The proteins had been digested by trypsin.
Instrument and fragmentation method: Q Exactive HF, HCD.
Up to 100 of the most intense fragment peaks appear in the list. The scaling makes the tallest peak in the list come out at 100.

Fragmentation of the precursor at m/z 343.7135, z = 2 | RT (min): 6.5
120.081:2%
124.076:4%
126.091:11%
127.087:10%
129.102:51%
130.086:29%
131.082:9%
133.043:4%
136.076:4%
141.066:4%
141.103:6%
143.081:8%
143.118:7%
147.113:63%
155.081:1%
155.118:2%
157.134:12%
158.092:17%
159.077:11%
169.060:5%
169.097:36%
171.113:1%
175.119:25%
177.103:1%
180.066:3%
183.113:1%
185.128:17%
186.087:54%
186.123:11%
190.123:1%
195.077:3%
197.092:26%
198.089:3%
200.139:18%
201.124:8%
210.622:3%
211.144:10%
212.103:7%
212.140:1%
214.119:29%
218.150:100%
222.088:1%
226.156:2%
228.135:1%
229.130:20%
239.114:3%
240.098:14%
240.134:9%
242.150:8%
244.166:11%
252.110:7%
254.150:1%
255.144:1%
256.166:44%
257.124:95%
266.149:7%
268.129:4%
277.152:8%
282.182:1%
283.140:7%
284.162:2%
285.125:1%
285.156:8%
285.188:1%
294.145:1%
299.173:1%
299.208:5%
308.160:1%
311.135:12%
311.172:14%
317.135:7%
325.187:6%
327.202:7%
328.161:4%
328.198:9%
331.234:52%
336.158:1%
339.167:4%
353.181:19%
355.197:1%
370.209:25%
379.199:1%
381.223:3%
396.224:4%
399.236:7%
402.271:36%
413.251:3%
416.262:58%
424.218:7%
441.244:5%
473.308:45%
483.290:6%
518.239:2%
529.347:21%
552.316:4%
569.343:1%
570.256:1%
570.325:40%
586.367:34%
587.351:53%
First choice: VNAALAK (98%)
PTMs: none | Calculated mass: 685.4123 Da | Precursor mass error: +0.3 ppm | Share of listed intensity explained: 54% | Bond coverage: 6 of 6 | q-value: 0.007 | Order not fixed by the main ion series: none
Peak labels: {"y2": 218.150, "NAA internal": 257.124, "y1": 147.113, "y6": 587.351, "y3": 331.234, "y1-H2O": 129.102, "y5": 473.308, "AAL internal": 256.166, "y6-NH3": 570.325, "y4": 402.271, "b2": 214.119, "y1-NH3": 130.086, "b2-NH3": 197.092, "NAAL internal": 370.209, "y2-H2O": 200.139, "a2": 186.123, "y2-NH3": 201.124, "b3": 285.156, "AALA internal": 327.202, "b3-NH3": 268.129, "b4-NH3": 339.167}